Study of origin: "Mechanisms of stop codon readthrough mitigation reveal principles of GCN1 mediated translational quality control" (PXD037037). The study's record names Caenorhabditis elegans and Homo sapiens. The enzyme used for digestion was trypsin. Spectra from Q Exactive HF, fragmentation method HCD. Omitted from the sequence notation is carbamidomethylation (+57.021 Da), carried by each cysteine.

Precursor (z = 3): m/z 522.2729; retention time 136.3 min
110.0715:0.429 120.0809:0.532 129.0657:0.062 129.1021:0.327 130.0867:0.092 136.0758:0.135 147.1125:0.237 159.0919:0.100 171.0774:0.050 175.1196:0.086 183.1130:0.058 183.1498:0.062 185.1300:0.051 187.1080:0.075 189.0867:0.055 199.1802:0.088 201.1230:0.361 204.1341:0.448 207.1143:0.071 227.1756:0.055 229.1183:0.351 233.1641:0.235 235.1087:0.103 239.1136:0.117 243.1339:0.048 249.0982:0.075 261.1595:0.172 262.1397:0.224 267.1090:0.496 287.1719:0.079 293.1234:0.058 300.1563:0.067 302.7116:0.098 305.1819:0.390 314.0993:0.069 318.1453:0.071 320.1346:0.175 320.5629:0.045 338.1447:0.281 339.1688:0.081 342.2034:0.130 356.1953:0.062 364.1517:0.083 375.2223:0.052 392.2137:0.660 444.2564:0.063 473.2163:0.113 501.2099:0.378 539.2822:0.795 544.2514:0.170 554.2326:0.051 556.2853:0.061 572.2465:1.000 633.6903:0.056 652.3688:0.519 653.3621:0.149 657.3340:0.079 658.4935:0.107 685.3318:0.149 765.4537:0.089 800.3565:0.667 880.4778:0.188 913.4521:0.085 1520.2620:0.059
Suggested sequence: HEAYAIDILFSTGK
Certainty: 99%
Elemental formula: C72H109N17O22 | Monoisotopic mass: 1563.7933 Da | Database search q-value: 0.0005 | Protein's organism: Caenorhabditis elegans | Neutral mass: 1563.797 Da
Annotation:
| m/z | ion |
|---|---|
| 147.1125 | y1 +K |
| 204.1341 | y2 +G |
| 305.1819 | y3 +T |
| 392.2137 | y4 +S |
| 539.2822 | y5 +F |
| 652.3688 | y6 +L |
| 765.4537 | y7 +I |
| 880.4778 | y8 +D |
| 267.1090 | b2 +HE |
| 338.1447 | b3 +A |
| 501.2099 | b4 +Y |
| 572.2465 | b5 +A |
| 685.3318 | b6 +I |
| 800.3565 | b7 +D |
| 129.1021 | y1-H2O |
| 130.0867 | y1-NH3 |
| 187.1080 | y2-NH3 |
| 287.1719 | y3-H2O |
| 249.0982 | b2-H2O |
| 320.1346 | b3-H2O |
| 554.2326 | b5-H2O |
| 239.1136 | a2 |
| 473.2163 | a4 |
| 544.2514 | a5 |
| 657.3340 | a6 |
| 171.0774 | int. ST-H2O |
| 185.1300 | int. AI |
| 189.0867 | int. ST |
| 199.1802 | int. IL-CO |
| 201.1230 | int. ID-CO |
| 207.1143 | int. AY-CO |
| 227.1756 | int. IL |
| 229.1183 | int. ID |
| 233.1641 | int. LF-CO |
| 235.1087 | int. AY |
| 261.1595 | int. LF |
| 300.1563 | int. AID |
| 342.2034 | int. IDI |
| 364.1517 | int. EAY |
| 110.0715 | Imm-H |
| 120.0809 | Imm-F |
| 136.0758 | Imm-Y |